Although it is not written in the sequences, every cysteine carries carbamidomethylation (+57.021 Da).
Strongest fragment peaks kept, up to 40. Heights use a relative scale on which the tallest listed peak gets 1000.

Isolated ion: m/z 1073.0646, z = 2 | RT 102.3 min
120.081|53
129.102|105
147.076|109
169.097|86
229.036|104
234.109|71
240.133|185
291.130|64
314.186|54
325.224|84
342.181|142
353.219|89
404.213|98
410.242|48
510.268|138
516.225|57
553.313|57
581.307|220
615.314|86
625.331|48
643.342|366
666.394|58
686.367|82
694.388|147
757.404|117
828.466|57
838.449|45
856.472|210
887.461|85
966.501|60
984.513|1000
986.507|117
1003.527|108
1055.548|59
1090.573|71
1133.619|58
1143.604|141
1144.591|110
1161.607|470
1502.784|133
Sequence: KINCVAAVFSAPPFPAAIGSQ, confident, 99%
PTMs: only the fixed ones
Formula: C98H153N25O27S
Precursor mass error: +2.7 ppm
Matched intensity: 85%
Cleavages seen: 12 of 20
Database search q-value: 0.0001
Protein: PH and SEC7 domain-containing protein 3 (PSD3, Q9NYI0)
Assigned peaks: 147.076: y1 | 234.109: y2 | 291.130: y3 | 404.213: y4 | 643.342: y7 | 887.461: y9 | 984.513: y10 | 1055.548: y11 | 686.367: b6 | 757.404: b7 | 856.472: b8 | 1003.527: b9 | 1090.573: b10 | 1161.607: b11 | 581.307: b11²⁺ | 1502.784: b14 | 625.331: y7-H2O | 966.501: y10-H2O | 838.449: b8-H2O | 986.507: b9-NH3 | 1143.604: b11-H2O | 1144.591: b11-NH3 | 1133.619: a11 | 169.097: int(AP) | 240.133: int(PAA) | 342.181: int(PPF) | 353.219: int(PAAI) | 410.242: int(PAAIG) | 510.268: int(PPFPA) | 120.081: F immonium

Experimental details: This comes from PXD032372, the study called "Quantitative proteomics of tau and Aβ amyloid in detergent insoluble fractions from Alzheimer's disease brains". Sample source (organism): Homo sapiens. The protein sample was treated with Lys-N for digestion. MS instrument: Orbitrap Eclipse | fragmentation: HCD.